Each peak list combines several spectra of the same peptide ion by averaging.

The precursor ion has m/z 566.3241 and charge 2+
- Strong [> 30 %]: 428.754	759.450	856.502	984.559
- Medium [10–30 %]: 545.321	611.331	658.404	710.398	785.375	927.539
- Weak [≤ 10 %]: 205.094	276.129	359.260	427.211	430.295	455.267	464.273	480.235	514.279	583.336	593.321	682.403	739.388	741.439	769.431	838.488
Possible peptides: {"FGAPTLDALVK": "very strong"}
Theoretical neutral mass: 1130.6336 Da | Bonds covered: 8 of 10 | Order not shown by the fragments: L9-K11
Fragment matches: 359.260 is y3, 430.295 is y4, 545.321 is y5, 658.404 is y6, 759.450 is y7, 856.502 is y8, 428.754 is y8^2, 927.539 is y9, 464.273 is y9^2, 984.559 is y10, 205.094 is b2, 276.129 is b3, 741.439 is y7-H2O, 838.488 is y8-H2O, 455.267 is y9-H2O^2, 427.211 is internal PTLD, 611.331 is internal PTLDAL

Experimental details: The specimen is from Zea mays. Fragmentation by CID.